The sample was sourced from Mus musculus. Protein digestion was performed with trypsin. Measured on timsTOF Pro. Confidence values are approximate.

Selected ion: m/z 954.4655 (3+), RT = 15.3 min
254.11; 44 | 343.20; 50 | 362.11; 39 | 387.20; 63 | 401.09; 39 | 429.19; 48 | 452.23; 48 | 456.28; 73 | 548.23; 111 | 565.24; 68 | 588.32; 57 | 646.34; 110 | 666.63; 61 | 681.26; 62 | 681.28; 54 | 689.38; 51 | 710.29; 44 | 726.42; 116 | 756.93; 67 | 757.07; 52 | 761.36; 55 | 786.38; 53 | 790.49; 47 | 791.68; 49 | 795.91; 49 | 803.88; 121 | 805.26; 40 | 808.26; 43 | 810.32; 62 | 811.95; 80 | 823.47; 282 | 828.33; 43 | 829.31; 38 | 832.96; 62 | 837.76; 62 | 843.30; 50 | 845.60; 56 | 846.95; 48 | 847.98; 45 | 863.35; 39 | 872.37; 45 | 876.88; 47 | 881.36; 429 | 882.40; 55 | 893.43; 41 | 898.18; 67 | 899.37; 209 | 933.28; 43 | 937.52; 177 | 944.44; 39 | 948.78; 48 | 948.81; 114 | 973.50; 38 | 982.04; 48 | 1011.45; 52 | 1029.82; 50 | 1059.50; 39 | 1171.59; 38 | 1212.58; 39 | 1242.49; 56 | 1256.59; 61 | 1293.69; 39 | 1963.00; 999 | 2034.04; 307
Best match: SVTDYDFAPFLNNSPQQNPAAQLPAR
Probability correct: 0.90
Molecular formula: C127H189N35O41
Calculated monoisotopic mass: 2860.3780 Da
Precursor mass error: -1.2 ppm
Bonds covered: 8 of 25
Taxon: Mus musculus
Neutral mass: 2860.375 Da
Residues the ladder does not order: S1-D6, P9-L11, N12-Q17, A20-L23, P24-R26
Ion assignments: 343.20 is y3, 548.23 is b5-H2O, 681.28 is b6, 726.42 is y7, 810.32 is b7-H2O, 823.47 is y8, 828.33 is b7, 881.36 is b8-H2O, 899.37 is b8, 937.52 is y9, 948.78 is prec-NH3^3, 973.50 is y18-NH3^2, 1256.59 is b11, 1963.00 is y18, 2034.04 is y19